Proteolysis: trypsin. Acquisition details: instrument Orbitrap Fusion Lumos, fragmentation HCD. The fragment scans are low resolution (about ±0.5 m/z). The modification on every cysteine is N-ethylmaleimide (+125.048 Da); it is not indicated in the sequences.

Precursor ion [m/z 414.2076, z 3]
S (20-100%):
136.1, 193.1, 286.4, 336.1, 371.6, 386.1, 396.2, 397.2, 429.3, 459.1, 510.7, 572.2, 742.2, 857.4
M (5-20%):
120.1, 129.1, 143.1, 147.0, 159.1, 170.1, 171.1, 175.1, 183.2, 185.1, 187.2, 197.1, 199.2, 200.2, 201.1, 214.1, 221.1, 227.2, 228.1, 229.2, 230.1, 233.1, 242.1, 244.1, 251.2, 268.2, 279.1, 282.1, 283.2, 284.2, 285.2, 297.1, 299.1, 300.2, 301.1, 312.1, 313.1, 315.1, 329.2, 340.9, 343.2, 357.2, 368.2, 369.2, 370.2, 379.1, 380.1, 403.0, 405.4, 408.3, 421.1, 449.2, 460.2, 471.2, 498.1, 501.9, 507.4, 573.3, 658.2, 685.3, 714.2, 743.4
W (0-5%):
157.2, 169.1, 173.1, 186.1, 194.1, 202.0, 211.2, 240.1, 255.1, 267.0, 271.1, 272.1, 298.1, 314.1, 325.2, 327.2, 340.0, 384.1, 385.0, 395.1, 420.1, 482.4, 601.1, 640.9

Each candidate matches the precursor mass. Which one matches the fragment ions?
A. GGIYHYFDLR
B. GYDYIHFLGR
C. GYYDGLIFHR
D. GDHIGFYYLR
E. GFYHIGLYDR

GYYDGLIFHR, option C.

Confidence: near certain
Marked peaks: 193.1 a2 | 136.1 immonium Y | 510.7 y8²⁺ | 459.1 y3 | 572.2 y4 | 742.2 y6 | 371.6 y6²⁺ | 429.3 y7²⁺ | 857.4 y7 | 343.2 y5²⁺ | 312.1 y2 | 175.1 y1 | 340.9 y8³⁺ | 573.3 y4+i | 685.3 y5 | 120.1 immonium F | 743.4 y6+i | 460.2 y3+i | 384.1 b3